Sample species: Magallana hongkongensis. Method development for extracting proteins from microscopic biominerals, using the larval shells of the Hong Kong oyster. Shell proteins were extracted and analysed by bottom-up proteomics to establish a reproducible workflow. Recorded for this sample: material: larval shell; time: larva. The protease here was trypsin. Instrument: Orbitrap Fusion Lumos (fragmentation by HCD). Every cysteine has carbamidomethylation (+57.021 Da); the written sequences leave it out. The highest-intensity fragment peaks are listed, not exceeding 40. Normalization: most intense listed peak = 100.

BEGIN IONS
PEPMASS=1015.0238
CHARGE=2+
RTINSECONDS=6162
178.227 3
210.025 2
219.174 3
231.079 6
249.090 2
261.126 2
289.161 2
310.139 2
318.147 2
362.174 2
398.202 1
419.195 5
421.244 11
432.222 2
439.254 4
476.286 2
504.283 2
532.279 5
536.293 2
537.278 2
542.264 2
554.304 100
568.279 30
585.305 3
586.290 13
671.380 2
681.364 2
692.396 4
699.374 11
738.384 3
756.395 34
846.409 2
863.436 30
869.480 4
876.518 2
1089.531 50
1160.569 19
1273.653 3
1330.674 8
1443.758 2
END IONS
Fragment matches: y3 +GGR 289.16, y6 +PPA 554.30, y9 +PPD 863.44, y11 +PE 1089.53, y12 +A 1160.57, y13 +L 1273.65, y14 +G 1330.67, y15 +L 1443.76, b4 439.25, b5 +M[+15.9949] 586.29, b6 +L 699.37, b7 +G 756.40, b8 +L 869.48, y6-17 537.28, b4-18 421.24, b5-18 568.28, b6-18 681.36, b7-64 692.40, b7-18 738.38, b9-64 876.52, a6 671.38, int(TM[+15.9949]-18) 231.08, int(TM[+15.9949]) 249.09, int(M[+15.9949]L) 261.13, int(PPD) 310.14, int(M[+15.9949]LG) 318.15, int(ITM[+15.9949]) 362.17, int(TM[+15.9949]LG) 419.20
Ranking:
- [-17.0265]-QLITM[+15.9949]LGLAPEPPDPPAGGR (confident)
Modified residues: cyclisation to pyroglutamate on the N-terminus and oxidation on M5; Formula: C90H145N23O28S; Mass error: -1.0 ppm; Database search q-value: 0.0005; Observed mass: 2028.033 Da